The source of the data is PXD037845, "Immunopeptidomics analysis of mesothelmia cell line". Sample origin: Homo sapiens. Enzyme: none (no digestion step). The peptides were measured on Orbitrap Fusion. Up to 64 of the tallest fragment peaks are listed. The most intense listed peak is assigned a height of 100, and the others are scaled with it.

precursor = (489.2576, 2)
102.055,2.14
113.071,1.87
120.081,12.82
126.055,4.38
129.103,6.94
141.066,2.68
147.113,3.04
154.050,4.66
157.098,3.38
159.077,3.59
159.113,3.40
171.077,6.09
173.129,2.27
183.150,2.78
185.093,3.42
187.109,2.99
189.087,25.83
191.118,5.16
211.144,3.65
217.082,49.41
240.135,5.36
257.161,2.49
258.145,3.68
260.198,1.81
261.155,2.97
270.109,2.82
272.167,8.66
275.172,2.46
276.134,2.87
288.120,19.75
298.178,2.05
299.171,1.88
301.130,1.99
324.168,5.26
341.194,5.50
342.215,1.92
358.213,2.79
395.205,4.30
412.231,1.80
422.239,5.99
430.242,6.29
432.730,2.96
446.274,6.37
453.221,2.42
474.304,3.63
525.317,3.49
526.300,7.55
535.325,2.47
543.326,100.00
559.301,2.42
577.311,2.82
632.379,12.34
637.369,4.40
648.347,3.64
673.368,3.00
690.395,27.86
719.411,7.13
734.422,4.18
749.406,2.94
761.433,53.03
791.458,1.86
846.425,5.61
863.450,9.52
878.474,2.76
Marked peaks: y4 446.274, y5 543.326, y5²⁺ 272.167, y6 690.395, y7 761.433, b2 217.082, b3 288.120, y3-NH3 342.215, y5-H2O 525.317, y5-NH3 526.300, y6-NH3 673.368, b3-H2O 270.109, a2 189.087, int PS-CO 157.098, int PS 185.093, int PSR 341.194, int PSRA 412.231, E immonium 102.055, F immonium 120.081
Rank 1: SEAFPSRAL, 0.99
Mods: none
Intensity explained: 66%
Cleavages seen: 4 of 8
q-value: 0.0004
Neutral mass: 976.501 Da
Residues whose order the peaks leave open: S1-E2, S6-L9